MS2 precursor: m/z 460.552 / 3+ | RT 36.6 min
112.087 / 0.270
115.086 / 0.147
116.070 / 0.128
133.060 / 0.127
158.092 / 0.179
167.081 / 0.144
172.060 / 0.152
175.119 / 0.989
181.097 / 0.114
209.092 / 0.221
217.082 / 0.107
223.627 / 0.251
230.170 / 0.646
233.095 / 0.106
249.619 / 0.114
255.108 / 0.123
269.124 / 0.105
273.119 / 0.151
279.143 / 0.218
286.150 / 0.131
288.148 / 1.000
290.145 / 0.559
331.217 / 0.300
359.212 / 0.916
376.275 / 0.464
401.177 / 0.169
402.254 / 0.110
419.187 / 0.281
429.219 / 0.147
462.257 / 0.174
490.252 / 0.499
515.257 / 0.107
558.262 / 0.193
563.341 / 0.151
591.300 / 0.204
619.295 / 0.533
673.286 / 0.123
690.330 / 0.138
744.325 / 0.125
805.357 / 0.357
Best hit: (+229.16)-EMEADERDR
How sure: near certain, 99%
Modifications: a TMT 6/10/11-plex tag on the N-terminus | Formula: C51[13C]4H91N16[15N]O22S | Matched intensity: 75% | Backbone bonds with an ion: 8 of 8 | Residues the ladder does not order: none
Fragment assignments:
112.087 / 0.270 imm R-NH3
115.086 / 0.147 ?
116.070 / 0.128 ?
133.060 / 0.127 ?
158.092 / 0.179 y1-NH3
167.081 / 0.144 ?
172.060 / 0.152 ?
175.119 / 0.989 y1
181.097 / 0.114 ?
209.092 / 0.221 ?
217.082 / 0.107 ?
223.627 / 0.251 y3(2+)
230.170 / 0.646 cleaved tag
233.095 / 0.106 ?
249.619 / 0.114 ?
255.108 / 0.123 ?
269.124 / 0.105 ?
273.119 / 0.151 y2-NH3
279.143 / 0.218 y4-H2O(2+)
286.150 / 0.131 int(ER)
288.148 / 1.000 y4(2+)
290.145 / 0.559 y2
331.217 / 0.300 a1
359.212 / 0.916 b1
376.275 / 0.464 ?
401.177 / 0.169 int(DER)
402.254 / 0.110 ?
419.187 / 0.281 ?
429.219 / 0.147 y3-NH3
462.257 / 0.174 a2
490.252 / 0.499 b2
515.257 / 0.107 ?
558.262 / 0.193 y4-NH3
563.341 / 0.151 ?
591.300 / 0.204 a3
619.295 / 0.533 b3
673.286 / 0.123 y5-NH3
690.330 / 0.138 b4
744.325 / 0.125 y6-NH3
805.357 / 0.357 b5

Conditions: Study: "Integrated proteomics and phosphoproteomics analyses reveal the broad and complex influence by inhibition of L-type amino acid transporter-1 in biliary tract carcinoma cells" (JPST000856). Organism(s): Homo sapiens. Conditions of this sample: strain: KKU-100; material: biliary tract cancer cells; extract: whole proteome. Peptides were produced with trypsin as the protease. Recorded on Q Exactive.